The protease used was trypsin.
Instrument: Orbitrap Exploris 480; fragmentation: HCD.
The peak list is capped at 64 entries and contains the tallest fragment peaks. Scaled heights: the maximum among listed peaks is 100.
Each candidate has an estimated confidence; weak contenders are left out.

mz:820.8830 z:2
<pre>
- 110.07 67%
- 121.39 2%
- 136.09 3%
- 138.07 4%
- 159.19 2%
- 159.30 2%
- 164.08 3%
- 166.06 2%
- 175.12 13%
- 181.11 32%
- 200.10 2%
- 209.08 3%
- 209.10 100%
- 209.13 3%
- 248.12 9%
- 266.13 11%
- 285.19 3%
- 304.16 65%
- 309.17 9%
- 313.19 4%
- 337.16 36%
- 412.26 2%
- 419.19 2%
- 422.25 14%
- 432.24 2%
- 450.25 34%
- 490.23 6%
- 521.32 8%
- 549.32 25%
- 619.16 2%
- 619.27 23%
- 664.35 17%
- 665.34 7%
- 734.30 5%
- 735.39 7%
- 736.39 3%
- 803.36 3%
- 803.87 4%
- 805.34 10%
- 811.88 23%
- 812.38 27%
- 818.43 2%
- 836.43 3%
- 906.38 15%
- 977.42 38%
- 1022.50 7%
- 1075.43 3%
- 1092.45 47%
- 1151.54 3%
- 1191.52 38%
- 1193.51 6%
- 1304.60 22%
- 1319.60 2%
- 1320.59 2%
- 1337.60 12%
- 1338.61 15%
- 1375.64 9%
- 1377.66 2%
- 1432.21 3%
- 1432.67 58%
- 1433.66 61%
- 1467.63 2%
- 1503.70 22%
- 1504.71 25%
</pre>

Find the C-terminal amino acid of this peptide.
R, arginine.

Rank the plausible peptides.
1. HAGALVDATADEADER (99%)

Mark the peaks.
110.07 = immonium H, 175.12 = y1, 181.11 = a2, 200.10 = AGA internal, 209.10 = b2, 248.12 = b3-H2O, 266.13 = b3, 304.16 = y2, 309.17 = a4, 313.19 = AGAL internal, 337.16 = b4, 419.19 = y3, 422.25 = a5, 432.24 = b5-H2O, 450.25 = b5, 490.23 = y4, 521.32 = a6, 549.32 = b6, 619.27 = y5, 664.35 = b7, 734.30 = y6, 805.34 = y7, 811.88 = parent-H2O 2+, 812.38 = parent-H2O 2+ isotope, 836.43 = b9, 906.38 = y8, 977.42 = y9, 1022.50 = b11, 1092.45 = y10, 1151.54 = b12, 1191.52 = y11, 1304.60 = y12, 1319.60 = b14-H2O, 1320.59 = b14-H2O isotope, 1337.60 = b14, 1338.61 = b14 isotope, 1375.64 = y13, 1432.67 = y14, 1433.66 = y14 isotope, 1503.70 = y15, 1504.71 = y15 isotope

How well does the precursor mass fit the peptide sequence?
Theory gives m/z 820.8792; the error is then +4.7 ppm.

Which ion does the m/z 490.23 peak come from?
At m/z 490.23 the ion is y4, which denotes the last 4 residues (ADER), charge 1+.